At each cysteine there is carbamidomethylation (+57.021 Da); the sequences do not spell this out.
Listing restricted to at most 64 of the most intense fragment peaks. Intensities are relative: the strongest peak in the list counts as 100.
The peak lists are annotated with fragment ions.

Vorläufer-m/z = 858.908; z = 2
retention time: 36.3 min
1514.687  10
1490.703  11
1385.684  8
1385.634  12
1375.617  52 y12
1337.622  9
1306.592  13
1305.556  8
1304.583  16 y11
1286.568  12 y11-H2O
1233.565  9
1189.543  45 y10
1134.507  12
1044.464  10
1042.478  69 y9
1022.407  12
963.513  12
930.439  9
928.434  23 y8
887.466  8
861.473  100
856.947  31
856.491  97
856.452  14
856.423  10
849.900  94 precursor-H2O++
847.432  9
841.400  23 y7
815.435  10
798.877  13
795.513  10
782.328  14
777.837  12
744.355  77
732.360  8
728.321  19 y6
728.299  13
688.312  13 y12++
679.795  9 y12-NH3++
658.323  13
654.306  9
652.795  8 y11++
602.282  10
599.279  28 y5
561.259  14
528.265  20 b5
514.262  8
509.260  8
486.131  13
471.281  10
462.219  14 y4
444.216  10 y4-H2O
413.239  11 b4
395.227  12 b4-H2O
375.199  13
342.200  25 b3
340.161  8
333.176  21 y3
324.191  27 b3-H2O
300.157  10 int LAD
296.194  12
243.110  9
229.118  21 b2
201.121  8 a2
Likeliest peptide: EVLADFNSIEHEEGK (confidence 99%)
PTMs: none
Theoretical neutral mass: 1715.8002 Da
Share of listed intensity explained: 46%
Backbone bonds with an ion: 11 of 14
Observed mass: 1715.801 Da
Order taken from the database: E1-V2, E13-K15

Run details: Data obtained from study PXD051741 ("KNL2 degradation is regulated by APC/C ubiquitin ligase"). Material from Arabidopsis thaliana was analysed. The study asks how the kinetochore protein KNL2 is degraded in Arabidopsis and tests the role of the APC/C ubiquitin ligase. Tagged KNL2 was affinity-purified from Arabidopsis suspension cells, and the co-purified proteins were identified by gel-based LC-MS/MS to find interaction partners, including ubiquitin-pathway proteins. Sample details: extract: IgG bead affinity purification, in-gel tryptic digest. Protease for the digest: trypsin. Instrument for these spectra: maXis.